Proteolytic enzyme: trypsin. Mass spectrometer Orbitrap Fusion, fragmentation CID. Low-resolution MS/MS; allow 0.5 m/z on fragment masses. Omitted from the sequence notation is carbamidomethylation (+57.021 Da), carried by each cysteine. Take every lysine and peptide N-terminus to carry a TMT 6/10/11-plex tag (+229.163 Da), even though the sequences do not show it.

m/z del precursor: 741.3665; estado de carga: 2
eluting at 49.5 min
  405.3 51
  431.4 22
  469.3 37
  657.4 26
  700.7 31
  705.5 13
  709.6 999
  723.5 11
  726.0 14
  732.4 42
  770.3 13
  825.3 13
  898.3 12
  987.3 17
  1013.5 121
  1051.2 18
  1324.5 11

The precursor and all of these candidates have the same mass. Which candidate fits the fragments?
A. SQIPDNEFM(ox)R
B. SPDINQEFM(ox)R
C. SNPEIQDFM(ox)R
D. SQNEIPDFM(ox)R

SNPEIQDFM(ox)R, candidate C.

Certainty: 0.99
Peaks accounted for: 431.4 b2; 469.3 y3; 657.4 b4; 732.4 precursor-H2O(2+); 1013.5 b7